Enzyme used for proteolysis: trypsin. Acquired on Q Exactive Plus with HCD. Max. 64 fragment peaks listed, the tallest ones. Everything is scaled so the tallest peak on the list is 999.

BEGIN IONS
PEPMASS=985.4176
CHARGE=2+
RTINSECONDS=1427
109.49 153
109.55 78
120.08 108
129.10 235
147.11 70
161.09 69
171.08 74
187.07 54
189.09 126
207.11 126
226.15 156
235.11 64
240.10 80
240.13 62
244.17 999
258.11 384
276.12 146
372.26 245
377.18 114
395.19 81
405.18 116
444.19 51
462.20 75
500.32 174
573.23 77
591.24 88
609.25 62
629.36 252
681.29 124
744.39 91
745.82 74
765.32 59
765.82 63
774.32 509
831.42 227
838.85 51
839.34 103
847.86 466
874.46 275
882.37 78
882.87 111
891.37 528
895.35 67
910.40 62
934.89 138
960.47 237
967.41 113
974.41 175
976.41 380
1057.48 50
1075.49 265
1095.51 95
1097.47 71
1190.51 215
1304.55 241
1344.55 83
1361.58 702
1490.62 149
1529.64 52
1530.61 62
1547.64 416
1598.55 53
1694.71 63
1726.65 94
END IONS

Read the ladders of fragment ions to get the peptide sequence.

Converting the precursor at m/z 985.4176 (2+) to neutral mass gives 1968.821 Da.

y ladder from the C-terminus, baseline water + proton = 19.018:
y1 147.11: +128.09 = K
y2 244.17: +97.06 = P
y3 372.26: +128.09 = K
y4 500.32: +128.06 = Q
y5 629.36: +129.04 = E
y6 744.39: +115.03 = D
y7 831.42: +87.03 = S
y8 960.47: +129.05 = E
y9 1075.49: +115.02 = D
y10 1190.51: +115.02 = D
y11 1304.55: +114.04 = N
y12 1361.58: +57.03 = G
y13 1490.62: +129.04 = E
y14 1547.64: +57.02 = G
y15 1694.71: +147.07 = F
Mass difference, last y ion to MH+: 275.12 = a gap consistent with F + Q, or K + M(+15.99)

Stepping through the b ions from the N-terminus, beginning from a proton (1.007):
b2 189.09: +188.08 = a gap consistent with S + T
b3 276.12: +87.03 = S
b ion 609.25: +333.13 = a gap consistent with F + W, or M(+15.99) + W
b ion 895.35: +286.10 = unidentified residues

These singly charged ions give only part of the sequence: {188.08}SFGEGNDDESDEQKPK.

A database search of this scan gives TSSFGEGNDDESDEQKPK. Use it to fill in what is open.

188.08 Da is TS, whose residues add up to 188.080.
Whole peptide: calculated 1968.818 Da, measured 1968.821.

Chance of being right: 0.99
Explained peaks: immonium F (120.08), y1-H2O (129.10), y1 (147.11), a2 (161.09), b2-H2O (171.08), int GE (187.07), b2 (189.09), int SF-CO (207.11), y2-H2O (226.15), int SF (235.11), y2 (244.17), b3-H2O (258.11), b3 (276.12), y3 (372.26), b4-H2O (405.18), b5-H2O (462.20), y4 (500.32), b6-H2O (591.24), b6 (609.25), y5 (629.36), y12 2+ (681.29), y6 (744.39), y13 2+ (745.82), y14-H2O 2+ (765.32), y14-NH3 2+ (765.82), y14 2+ (774.32), y7 (831.42), y15-H2O 2+ (838.85), y15-NH3 2+ (839.34), y15 2+ (847.86), y16-H2O 2+ (882.37), y16-NH3 2+ (882.87), y16 2+ (891.37), b9 (895.35), y17 2+ (934.89), y8 (960.47), parent-H2O 2+ (976.41), y9-H2O (1057.48), y9 (1075.49), y10 (1190.51), y11 (1304.55), y12-NH3 (1344.55), y12 (1361.58), y13 (1490.62), y14-H2O (1529.64), y14-NH3 (1530.61), y14 (1547.64), y15 (1694.71), b16 (1726.65)